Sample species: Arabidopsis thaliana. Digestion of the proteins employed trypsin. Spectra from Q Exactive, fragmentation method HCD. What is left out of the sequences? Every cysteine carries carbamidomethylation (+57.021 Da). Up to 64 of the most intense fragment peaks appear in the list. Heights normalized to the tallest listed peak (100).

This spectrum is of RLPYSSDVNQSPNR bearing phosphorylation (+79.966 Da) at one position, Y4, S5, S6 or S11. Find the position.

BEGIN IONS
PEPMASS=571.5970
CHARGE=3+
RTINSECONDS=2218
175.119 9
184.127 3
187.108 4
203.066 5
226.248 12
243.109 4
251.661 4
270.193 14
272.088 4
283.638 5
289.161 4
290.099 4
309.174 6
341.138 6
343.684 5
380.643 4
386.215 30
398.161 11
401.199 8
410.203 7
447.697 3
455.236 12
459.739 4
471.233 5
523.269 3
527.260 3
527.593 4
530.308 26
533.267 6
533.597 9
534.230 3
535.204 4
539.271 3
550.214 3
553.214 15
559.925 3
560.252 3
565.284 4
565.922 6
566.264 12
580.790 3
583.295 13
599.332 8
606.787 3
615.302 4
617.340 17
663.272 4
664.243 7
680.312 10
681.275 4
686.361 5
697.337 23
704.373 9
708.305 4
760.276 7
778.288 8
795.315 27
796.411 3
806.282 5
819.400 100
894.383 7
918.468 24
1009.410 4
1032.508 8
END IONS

With the modification at S11, the peptide reads RLPYSSDVNQS[Phospho]PNR. Take y6+ at 795.315, b7+ at 819.400 and b8+ at 918.468: this evidence fits S11 and not S6. When tested against y6+ at 795.315, b7+ at 819.400 and b8+ at 918.468, the placement at S11 holds and the placement at S5 does not. The evidence from b4+ at 530.308, y6+ at 795.315 and b7+ at 819.400 fits S11 and not Y4.

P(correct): 0.99
Peaks accounted for:
| m/z | ion |
|---|---|
| 175.119 | y1+ |
| 184.127 | b3++ |
| 203.066 | SD internal |
| 243.109 | NQ internal |
| 270.193 | b2+ |
| 272.088 | SSD-H2O internal |
| 289.161 | y2+ |
| 290.099 | SSD internal |
| 309.174 | b5++ |
| 341.138 | y5++ |
| 343.684 | b6-H2O++ |
| 386.215 | y3+ |
| 398.161 | y6++ |
| 401.199 | b7-H2O++ |
| 410.203 | b7++ |
| 447.697 | y7++ |
| 455.236 | y4-H3PO4+ |
| 459.739 | b8++ |
| 530.308 | b4+ |
| 535.204 | y4-H2O+ |
| 550.214 | PYSSD internal |
| 553.214 | y4+ |
| 565.922 | precursor-NH3+++ |
| 580.790 | b10++ |
| 583.295 | y5-H3PO4+ |
| 599.332 | b5-H2O+ |
| 615.302 | b11-H3PO4++ |
| 617.340 | b5+ |
| 664.243 | y5-NH3+ |
| 681.275 | y5+ |
| 686.361 | b6-H2O+ |
| 697.337 | y6-H3PO4+ |
| 704.373 | b6+ |
| 778.288 | y6-NH3+ |
| 795.315 | y6+ |
| 796.411 | y7-H3PO4+ |
| 819.400 | b7+ |
| 894.383 | y7+ |
| 918.468 | b8+ |
| 1009.410 | y8+ |
| 1032.508 | b9+ |